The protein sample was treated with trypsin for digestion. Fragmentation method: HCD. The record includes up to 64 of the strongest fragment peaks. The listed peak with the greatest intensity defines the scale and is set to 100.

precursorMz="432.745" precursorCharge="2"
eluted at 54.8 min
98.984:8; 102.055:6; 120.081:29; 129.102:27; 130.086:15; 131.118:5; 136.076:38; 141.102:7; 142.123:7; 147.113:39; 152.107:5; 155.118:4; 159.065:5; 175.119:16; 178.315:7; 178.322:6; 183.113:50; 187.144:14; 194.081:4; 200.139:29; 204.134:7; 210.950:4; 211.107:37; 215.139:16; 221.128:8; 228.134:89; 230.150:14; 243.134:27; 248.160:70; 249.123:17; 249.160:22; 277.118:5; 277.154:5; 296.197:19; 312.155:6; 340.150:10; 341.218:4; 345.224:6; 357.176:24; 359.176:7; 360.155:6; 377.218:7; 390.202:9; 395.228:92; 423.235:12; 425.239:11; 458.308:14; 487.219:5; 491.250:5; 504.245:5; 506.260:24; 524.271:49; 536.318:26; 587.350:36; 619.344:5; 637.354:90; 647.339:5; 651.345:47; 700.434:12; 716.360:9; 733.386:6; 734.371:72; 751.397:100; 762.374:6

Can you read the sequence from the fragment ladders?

Precursor m/z = 432.745, charge = 2+, neutral mass = 863.475 Da.

y-ion series, C-terminus onward, starting at 19.018 (water plus a proton):
y1 147.113: +128.095 = K
y2 248.160: +101.047 = T
y3 395.228: +147.068 = F
y4 524.271: +129.043 = E
y5 637.354: +113.083 = L/I
y6 751.397: +114.043 = N
The last y ion falls 113.09 short of MH+, which corresponds to L/I

b series from the N-terminal end, starting value H+ (1.007):
b2 228.134: +227.127 = a gap (could be A + R, or L/I + N, or Q + V, in either order)
b3 341.218: +113.084 = L/I

The match is LNLEFTK (calculated mass 863.475 Da). These steps cannot tell L from I.

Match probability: 99%
Identified fragments:
- 102.055: E immonium
- 120.081: F immonium
- 129.102: y1-18
- 130.086: y1-17
- 147.113: y1
- 200.139: a2
- 211.107: b2-17
- 215.139: internal LE-28
- 221.128: internal FT-28
- 228.134: b2
- 230.150: y2-18
- 243.134: internal LE
- 248.160: y2
- 249.123: internal FT
- 277.118: internal EF
- 341.218: b3
- 357.176: internal NLE
- 377.218: y3-18
- 390.202: internal LEF
- 395.228: y3
- 491.250: internal LEFT
- 504.245: internal NLEF
- 506.260: y4-18
- 524.271: y4
- 619.344: y5-18
- 637.354: y5
- 733.386: y6-18
- 734.371: y6-17
- 751.397: y6